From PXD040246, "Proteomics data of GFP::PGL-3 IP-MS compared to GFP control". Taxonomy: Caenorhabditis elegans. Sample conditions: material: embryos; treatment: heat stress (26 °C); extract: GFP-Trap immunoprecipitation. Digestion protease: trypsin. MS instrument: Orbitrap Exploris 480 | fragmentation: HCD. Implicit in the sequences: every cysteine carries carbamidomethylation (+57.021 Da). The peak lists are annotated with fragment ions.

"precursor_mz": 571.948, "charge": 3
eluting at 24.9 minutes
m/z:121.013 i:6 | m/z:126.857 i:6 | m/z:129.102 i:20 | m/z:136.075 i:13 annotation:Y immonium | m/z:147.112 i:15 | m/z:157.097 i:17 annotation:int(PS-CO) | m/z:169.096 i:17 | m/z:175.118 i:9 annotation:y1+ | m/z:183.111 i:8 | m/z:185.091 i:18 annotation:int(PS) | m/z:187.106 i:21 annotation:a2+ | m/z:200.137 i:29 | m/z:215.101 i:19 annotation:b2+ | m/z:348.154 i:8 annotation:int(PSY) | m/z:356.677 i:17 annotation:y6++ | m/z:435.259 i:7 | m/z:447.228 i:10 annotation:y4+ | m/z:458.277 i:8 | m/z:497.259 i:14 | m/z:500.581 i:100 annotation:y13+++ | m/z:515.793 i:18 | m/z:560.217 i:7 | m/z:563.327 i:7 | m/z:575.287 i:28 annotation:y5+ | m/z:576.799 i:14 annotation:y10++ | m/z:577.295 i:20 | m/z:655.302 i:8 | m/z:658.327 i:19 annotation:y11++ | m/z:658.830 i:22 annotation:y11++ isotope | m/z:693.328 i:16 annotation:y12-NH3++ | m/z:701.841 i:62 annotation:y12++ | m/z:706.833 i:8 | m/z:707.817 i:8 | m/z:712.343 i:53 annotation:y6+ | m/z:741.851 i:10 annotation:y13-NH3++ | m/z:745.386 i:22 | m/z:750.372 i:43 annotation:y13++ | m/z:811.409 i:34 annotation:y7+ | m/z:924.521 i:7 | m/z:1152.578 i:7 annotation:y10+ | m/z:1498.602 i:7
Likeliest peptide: VDPSYNNLVHQNASR (very high, 99%)
Mods: none
Calculated mass: 1712.8230 Da
Protein's organism: Caenorhabditis elegans
Precursor neutral mass: 1712.822 Da